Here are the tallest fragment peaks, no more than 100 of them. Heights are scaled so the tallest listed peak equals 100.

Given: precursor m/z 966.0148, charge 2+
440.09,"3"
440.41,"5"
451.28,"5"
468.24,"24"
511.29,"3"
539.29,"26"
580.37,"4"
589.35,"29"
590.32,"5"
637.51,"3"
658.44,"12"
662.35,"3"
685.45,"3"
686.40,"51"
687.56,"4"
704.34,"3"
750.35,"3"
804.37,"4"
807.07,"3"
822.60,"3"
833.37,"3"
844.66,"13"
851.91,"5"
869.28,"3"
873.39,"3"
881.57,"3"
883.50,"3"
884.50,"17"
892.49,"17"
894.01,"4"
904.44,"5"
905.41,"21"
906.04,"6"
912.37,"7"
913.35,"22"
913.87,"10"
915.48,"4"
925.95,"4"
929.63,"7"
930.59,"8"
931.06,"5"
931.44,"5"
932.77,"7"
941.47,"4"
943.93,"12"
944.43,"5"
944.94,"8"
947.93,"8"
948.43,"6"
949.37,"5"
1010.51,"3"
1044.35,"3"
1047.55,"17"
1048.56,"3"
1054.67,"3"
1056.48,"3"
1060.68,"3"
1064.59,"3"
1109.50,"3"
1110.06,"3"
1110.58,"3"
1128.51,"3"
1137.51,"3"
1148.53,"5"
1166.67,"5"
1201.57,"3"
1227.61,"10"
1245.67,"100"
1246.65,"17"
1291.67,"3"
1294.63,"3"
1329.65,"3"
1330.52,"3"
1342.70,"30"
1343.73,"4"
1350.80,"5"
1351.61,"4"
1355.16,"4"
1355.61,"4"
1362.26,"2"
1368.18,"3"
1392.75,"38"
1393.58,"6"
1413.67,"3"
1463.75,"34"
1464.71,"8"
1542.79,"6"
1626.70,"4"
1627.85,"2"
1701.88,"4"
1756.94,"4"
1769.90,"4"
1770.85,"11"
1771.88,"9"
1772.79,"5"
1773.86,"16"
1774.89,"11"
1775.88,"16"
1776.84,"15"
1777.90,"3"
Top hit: (tmtpro)-YAFPTPFVDAETLR
Estimated probability: 99%
Molecular formula: C85[13C]7H136N18[15N]2O25; Share of listed intensity explained: 52%; Backbone bonds with an ion: 10 of 13; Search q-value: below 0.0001; Protein: Aminopeptidase N (KY5_1979c, A0A291Q691); Protein's organism: Streptomyces formicae; Neutral mass: 1930.015 Da; Residues whose order the peaks leave open: P6-V8, T12-L13
Peak assignments:
* 589.35 = y5
* 704.34 = y6
* 1047.55 = y9
* 1148.53 = y10
* 1245.67 = y11
* 1392.75 = y12
* 1463.75 = y13
* 468.24 = b1
* 539.29 = b2
* 686.40 = b3
* 884.50 = b5
* 1342.70 = b9
* 1413.67 = b10
* 1542.79 = b11
* 1756.94 = b13
* 511.29 = a2
* 658.44 = a3
* 1227.61 = b8 or y11-H2O
* 590.32 = y5 13C
* 687.56 = b3 13C
* 1048.56 = y9 13C
* 1246.65 = y11 13C
* 1343.73 = b9 13C
* 1393.58 = y12 13C
* 1464.71 = y13 13C

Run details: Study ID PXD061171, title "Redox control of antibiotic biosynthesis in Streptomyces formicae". Sample: Streptomyces formicae. Conditions of this sample: material: whole-cell biomass; medium: SFM agar; time: 5 days growth. Protease: trypsin. Acquisition: CID on Orbitrap Eclipse. Fragment m/z values are accurate only to about 0.5.